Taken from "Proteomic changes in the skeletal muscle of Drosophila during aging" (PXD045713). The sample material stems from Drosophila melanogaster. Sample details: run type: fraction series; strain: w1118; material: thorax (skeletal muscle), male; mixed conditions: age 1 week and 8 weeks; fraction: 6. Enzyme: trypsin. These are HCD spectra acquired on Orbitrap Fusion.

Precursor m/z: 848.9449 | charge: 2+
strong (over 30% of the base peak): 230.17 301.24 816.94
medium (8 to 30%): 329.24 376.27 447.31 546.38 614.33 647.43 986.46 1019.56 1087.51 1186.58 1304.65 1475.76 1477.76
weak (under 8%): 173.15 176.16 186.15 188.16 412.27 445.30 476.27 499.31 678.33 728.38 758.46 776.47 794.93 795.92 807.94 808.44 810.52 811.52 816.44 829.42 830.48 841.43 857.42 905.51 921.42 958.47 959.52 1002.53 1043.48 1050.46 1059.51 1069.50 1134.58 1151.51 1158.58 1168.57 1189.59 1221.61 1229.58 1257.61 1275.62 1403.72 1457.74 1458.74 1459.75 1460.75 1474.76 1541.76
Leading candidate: (tmt)-VM(ox)SDNEETVAK(tmt)
How sure: very high, 99%
Modifications: a TMT 6/10/11-plex tag on the N-terminus, oxidation on M2 and a TMT 6/10/11-plex tag on K11; Elemental formula: C65[13C]8H123N15[15N]2O26S; Precursor mass error: -0.1 ppm; Intensity explained: 78%; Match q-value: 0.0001; Measured neutral mass: 1695.875 Da; Residues the ladder does not order: none
Fragment matches: precursor-CH4SO²⁺ (816.94); a1 (301.24); cleaved tag (230.17); y2 (447.31); y1 (376.27); b1 (329.24); b4-CH4SO (614.33); y4 (647.43); y7 (1019.56); y10-CH4SO (1304.65); b7-CH4SO (986.46); y3 (546.38); b8-CH4SO (1087.51); b9-CH4SO (1186.58); b6-CH4SO (857.42); y5 (776.47); b2-CH4SO (412.27); y8 (1134.58); b10-CH4SO (1257.61); y9 (1221.61); b5-CH4SO (728.38); y6 (905.51); b4 (678.33); b2 (476.27); b7 (1050.46); b3-CH4SO (499.31); b6 (921.42); b8 (1151.51); y7-NH3 (1002.53); y5-H2O (758.46)